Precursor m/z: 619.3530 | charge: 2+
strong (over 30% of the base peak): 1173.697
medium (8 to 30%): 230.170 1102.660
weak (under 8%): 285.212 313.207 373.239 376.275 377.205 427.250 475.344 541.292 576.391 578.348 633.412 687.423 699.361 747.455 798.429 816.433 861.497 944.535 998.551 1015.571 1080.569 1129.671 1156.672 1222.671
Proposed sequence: [+229.1629]-M[+15.9949]NNGTVK[+229.1629]
Posterior probability: 90%
Elemental formula: C46[13C]8H94N12[15N]2O16S | Mass error: +1.0 ppm | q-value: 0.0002 | Stretches of unproven order: none
Explained peaks: tag ion 230.170, y1 376.275, y6 861.497, y4 633.412, y2 475.344, b6-CH4SO 798.429, b5-CH4SO 699.361, y5 747.455, b3-CH4SO 541.292, b2-CH4SO 427.250, y3 576.391, b1 377.205

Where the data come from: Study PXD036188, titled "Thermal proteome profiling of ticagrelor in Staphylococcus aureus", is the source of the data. Species sampled: Staphylococcus aureus. Recorded for this sample: tmt mix: ticagrelor doses and temperatures (2D thermal proteome profiling). Peptides were generated by digestion with trypsin. The mass spectrometer was Q Exactive.